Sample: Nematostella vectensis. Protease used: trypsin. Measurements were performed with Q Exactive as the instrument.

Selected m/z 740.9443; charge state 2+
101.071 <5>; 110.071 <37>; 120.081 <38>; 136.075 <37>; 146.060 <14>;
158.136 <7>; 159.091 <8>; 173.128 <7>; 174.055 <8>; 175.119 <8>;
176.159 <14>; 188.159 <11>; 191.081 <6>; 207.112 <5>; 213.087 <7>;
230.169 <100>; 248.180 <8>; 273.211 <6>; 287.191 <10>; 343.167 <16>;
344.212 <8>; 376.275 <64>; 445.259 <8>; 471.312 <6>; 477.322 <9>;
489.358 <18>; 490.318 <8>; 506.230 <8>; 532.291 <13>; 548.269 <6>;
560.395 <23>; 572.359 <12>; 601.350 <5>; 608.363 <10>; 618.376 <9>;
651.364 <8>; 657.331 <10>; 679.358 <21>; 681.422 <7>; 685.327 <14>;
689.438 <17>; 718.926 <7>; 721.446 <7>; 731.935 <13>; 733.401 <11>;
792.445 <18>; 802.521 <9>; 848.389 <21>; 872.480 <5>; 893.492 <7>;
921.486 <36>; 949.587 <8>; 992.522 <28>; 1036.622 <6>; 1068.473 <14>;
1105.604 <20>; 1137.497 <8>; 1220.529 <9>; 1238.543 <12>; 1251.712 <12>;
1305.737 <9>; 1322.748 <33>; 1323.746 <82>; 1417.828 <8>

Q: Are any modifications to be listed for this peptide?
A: Affirmative: a TMT 6/10/11-plex tag on the N-terminus and a TMT 6/10/11-plex tag on K10.

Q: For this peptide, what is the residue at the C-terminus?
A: It is lysine (K).

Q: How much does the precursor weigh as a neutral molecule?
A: By the relation M = (m/z − 1.00728) × 2, M is 1479.874 Da.

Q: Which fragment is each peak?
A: 376.275 is y1 +K(+229.16); 489.358 is y2 +L; 560.395 is y3 +A; 689.438 is y4 +E; 802.521 is y5 +L; 949.587 is y6 +F; 1036.622 is y7 +S; 287.191 is b1 +(+229.16)-G; 344.212 is b2 +G; 445.259 is b3 +T; 532.291 is b4 +S; 679.358 is b5 +F; 792.445 is b6 +L; 921.486 is b7 +E; 992.522 is b8 +A; 1105.604 is b9 +L; 651.364 is a5; 893.492 is a7; 731.935 is parent-H2O²⁺; 120.081 is immonium F; 230.169 is whole tag

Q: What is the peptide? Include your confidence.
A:
* (+229.16)-GGTSFLEALK(+229.16) (confident)